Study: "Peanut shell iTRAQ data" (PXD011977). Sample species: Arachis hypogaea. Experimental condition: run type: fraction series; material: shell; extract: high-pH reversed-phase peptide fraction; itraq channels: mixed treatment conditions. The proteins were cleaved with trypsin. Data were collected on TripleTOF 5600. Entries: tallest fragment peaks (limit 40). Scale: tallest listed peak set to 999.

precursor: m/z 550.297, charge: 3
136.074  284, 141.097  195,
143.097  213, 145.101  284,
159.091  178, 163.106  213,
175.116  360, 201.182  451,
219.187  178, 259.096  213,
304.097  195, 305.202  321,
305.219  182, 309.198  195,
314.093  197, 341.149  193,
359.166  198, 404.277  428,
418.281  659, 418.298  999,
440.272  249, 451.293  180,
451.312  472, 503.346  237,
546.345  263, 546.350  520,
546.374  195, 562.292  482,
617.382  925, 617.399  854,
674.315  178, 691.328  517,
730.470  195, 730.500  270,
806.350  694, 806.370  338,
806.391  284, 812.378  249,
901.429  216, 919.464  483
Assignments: 175.116 [y1 +R], 562.292 [y5], 691.328 [y6 +E], 806.370 [y7 +D], 919.464 [y8 +I], 418.298 [b1 +(itraq8)-I], 546.350 [b2 +Q], 617.399 [b3 +A], 730.470 [b4 +I], 359.166 [y3-NH3], 674.315 [y6-NH3], 901.429 [y8-H2O]
Likeliest peptide: (itraq8)-IQAIIDESVNSR, probability 99%
Formula: C63[13C]7H121N20[15N]O24
Intensity explained: 38%
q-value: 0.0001
Residues whose order the peaks leave open: S8-S11